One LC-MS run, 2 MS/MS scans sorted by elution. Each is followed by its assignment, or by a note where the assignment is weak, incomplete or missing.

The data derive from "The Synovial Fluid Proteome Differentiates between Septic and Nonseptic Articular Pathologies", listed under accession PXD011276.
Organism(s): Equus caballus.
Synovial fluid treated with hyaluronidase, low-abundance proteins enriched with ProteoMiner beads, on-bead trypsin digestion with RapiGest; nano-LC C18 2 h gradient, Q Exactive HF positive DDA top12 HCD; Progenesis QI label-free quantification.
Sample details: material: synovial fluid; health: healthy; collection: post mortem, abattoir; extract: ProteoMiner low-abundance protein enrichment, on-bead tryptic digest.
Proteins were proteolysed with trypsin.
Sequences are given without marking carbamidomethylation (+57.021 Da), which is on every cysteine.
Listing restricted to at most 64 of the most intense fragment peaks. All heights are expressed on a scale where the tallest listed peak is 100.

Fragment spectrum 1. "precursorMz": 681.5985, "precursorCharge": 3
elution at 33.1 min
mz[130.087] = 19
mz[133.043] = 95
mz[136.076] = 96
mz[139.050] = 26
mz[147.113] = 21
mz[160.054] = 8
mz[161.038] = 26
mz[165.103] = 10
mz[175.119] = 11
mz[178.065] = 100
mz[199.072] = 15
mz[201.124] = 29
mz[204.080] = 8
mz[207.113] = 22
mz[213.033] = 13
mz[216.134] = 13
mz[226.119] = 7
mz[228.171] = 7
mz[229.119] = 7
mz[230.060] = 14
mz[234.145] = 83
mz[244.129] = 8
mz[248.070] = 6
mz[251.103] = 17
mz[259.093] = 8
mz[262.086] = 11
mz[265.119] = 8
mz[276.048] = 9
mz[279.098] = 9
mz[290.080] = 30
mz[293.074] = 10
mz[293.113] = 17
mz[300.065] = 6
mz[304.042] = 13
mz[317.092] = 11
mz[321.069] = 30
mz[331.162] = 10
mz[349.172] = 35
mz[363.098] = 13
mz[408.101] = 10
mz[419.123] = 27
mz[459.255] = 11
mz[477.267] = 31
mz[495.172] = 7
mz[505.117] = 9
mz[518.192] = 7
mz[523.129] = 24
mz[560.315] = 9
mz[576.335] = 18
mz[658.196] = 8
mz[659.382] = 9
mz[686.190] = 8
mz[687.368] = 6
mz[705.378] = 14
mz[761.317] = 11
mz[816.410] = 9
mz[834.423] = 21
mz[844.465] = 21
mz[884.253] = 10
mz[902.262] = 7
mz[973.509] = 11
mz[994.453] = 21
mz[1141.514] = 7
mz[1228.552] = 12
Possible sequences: none found
Measured neutral mass: 2041.774 Da

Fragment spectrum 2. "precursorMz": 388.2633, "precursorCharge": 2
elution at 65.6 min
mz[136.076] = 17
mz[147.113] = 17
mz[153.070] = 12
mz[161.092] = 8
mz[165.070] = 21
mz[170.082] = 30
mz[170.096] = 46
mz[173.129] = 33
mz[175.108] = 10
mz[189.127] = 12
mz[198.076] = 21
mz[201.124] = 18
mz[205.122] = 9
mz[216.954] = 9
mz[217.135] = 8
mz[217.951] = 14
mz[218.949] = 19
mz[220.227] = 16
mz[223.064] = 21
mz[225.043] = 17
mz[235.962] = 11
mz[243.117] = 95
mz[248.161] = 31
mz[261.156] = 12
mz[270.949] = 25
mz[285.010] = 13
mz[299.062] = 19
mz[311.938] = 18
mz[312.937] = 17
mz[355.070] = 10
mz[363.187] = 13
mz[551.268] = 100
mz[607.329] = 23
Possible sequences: no confident match
Measured neutral mass: 774.512 Da